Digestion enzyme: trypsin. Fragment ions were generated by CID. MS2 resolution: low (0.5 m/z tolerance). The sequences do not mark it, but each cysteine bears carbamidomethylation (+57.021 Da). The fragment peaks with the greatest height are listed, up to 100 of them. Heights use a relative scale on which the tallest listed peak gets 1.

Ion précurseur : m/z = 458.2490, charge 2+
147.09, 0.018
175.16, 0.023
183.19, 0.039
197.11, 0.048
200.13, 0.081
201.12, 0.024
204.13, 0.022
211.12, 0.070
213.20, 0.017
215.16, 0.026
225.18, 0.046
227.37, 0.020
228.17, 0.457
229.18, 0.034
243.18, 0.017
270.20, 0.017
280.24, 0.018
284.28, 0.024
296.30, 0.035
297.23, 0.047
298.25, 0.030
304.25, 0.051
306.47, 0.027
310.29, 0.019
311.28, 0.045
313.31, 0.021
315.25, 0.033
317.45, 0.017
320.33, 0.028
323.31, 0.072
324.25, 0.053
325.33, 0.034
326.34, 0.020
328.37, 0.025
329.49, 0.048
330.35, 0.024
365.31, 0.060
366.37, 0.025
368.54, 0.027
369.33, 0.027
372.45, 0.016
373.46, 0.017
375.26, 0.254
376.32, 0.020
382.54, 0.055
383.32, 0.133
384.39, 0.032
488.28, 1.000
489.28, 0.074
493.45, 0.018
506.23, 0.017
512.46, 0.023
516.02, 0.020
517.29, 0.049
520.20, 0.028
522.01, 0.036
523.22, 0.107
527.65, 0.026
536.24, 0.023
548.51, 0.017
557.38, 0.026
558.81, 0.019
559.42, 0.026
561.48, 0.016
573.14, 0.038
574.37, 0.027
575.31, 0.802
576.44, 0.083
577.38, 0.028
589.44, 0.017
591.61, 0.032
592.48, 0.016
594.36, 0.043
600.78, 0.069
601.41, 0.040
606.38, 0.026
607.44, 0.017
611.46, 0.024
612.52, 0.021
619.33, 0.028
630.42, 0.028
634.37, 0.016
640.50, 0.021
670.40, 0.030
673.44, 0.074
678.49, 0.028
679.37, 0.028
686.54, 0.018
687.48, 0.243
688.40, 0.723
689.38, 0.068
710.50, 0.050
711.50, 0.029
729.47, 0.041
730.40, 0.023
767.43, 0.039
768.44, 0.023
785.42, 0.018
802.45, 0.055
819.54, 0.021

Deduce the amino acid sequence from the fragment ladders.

The precursor sits at m/z 458.2490 with charge 2+, so the neutral mass is 914.483 Da.

Stepping through the y ions from the C-terminus, beginning from water plus a proton (19.018):
y1 175.16: +156.14 = R
y2 304.25: +129.09 = E
y4 488.28: +184.03 = a gap that could be A + L/I, or P + S
y5 575.31: +87.03 = S
y6 688.40: +113.09 = L/I
y7 802.45: +114.05 = N
Spacing between the final y ion and MH+: 113.04 = L/I

Sequence with mass gaps: LNLS<gap 184.03>ER. Any L could be I.

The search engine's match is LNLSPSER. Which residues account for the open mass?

The gap of 184.03 is PS, calculated 184.085.
Its calculated mass is 914.482 Da, and the precursor gives 914.483.

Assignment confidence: 99%
Marked peaks: y1 = 175.16; a2 = 200.13; b2-17 = 211.12; b2 = 228.17; y2 = 304.25; a3 = 313.31; b3-18 = 323.31; y4 = 488.28; y4 M+1 = 489.28; y5 = 575.31; y5 M+1 = 576.44; b6-18 = 594.36; y6-18 = 670.40; y6 = 688.40; y6 M+1 = 689.38; y7 = 802.45